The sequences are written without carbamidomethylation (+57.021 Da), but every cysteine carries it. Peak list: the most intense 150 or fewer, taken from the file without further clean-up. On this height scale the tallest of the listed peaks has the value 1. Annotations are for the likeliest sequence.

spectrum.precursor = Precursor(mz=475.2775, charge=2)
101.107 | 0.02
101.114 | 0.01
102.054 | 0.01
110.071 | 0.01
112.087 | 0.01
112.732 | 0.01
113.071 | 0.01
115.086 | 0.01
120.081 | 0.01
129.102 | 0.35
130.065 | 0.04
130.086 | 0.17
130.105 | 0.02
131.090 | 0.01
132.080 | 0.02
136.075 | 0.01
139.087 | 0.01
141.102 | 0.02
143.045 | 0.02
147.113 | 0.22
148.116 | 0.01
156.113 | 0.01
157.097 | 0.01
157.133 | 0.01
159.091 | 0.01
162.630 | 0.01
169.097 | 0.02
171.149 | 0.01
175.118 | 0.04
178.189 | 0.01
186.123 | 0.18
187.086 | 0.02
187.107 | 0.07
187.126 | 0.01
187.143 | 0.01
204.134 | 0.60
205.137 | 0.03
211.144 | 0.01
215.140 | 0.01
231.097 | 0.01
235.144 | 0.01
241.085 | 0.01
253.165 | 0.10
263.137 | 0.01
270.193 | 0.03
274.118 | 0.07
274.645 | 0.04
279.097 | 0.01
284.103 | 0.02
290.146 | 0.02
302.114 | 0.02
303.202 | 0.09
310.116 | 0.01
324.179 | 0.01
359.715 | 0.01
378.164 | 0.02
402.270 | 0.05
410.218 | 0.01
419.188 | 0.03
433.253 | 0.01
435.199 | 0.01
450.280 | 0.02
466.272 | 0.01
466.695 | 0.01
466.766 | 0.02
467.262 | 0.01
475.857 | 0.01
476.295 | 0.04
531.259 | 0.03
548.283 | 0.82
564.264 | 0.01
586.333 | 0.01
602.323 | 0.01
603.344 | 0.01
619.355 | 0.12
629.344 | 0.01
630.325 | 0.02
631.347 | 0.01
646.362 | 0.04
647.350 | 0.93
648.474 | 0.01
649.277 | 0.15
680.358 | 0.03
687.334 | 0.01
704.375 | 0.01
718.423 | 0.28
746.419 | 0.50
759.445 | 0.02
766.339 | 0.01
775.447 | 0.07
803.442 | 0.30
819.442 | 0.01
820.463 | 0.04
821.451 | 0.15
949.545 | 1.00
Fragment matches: {"147.113": "y1", "204.134": "y2", "303.202": "y3", "402.270": "y4", "680.358": "y6", "270.193": "b2", "433.253": "b3", "548.283": "b4", "274.645": "b4^2", "647.350": "b5", "324.179": "b5^2", "746.419": "b6", "803.442": "b7", "129.102": "y1-H2O", "130.086": "y1-NH3", "186.123": "y2-H2O", "187.107": "y2-NH3", "819.442": "y7-NH3", "410.218": "y7-NH3^2", "253.165": "b2-NH3", "531.259": "b4-NH3", "629.344": "b5-H2O", "630.325": "b5-NH3", "619.355": "a5", "718.423": "a6", "775.447": "a7", "466.272": "parent-H2O^2", "466.766": "parent-NH3^2", "949.545": "parent", "157.097": "internal VG", "279.097": "internal YD", "378.164": "internal YDV", "435.199": "internal RYD", "101.107": "immonium K", "112.087": "immonium R-NH3", "136.075": "immonium Y", "130.105": "y1-H2O isotope", "131.090": "y1-NH3 isotope", "148.116": "y1 isotope", "187.126": "y2-H2O isotope", "205.137": "y2 isotope"}
Sequence: LRYDVVGK [0.99]
Molecular formula: C43H72N12O12
Theoretical neutral mass: 948.5393 Da
Precursor error: +1.2 ppm
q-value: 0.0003

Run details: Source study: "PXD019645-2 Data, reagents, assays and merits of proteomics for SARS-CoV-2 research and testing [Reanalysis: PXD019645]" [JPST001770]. The protease here was trypsin. Measured on Orbitrap Fusion Lumos.